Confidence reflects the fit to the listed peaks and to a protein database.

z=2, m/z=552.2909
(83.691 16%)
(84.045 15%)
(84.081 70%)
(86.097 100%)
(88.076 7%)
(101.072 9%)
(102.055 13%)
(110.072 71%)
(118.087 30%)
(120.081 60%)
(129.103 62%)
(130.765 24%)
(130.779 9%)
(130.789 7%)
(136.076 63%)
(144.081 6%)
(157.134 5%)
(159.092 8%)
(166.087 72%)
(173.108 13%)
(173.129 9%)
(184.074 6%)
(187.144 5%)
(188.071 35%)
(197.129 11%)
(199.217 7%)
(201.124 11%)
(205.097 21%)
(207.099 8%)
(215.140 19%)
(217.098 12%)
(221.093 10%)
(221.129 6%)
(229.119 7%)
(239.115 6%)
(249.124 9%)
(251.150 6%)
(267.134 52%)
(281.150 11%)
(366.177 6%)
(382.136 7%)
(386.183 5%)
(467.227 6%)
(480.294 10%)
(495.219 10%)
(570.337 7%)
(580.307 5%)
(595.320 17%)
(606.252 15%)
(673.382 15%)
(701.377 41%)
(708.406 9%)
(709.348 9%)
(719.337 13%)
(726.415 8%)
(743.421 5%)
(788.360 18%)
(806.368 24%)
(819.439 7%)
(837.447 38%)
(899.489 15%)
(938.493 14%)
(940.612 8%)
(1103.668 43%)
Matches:
1. KTLHDLETF - secure
Chemical formula: C50H78N12O16
Theoretical neutral mass: 1102.5659 Da
Mass error: +1.2 ppm
Cleavages seen: 5 of 8
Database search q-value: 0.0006
Source protein: Peptide chain release factor 1-like, mitochondrial (MTRF1L, Q9UGC7)
Position in protein: 341-349
Taxon: Homo sapiens
Labelled peaks:
imm(L/I)	86.097
y1	166.087
imm(H)	110.072
imm(K-NH3)	84.081
imm(F)	120.081
y2	267.134
b7	837.447
b5	595.320
imm(E-H2O)	84.045
b8	938.493
imm(E)	102.055
b4	480.294
internal-HDLE	495.219
y2-H2O	249.124
b6	708.406
b7-H2O	819.439
internal-LHD	366.177
internal-TLHD	467.227

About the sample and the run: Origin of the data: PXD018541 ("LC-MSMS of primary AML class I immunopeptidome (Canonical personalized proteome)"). Sample origin: Homo sapiens. The analysis was done without digesting the sample with a protease. Acquisition instrument: Q Exactive HF.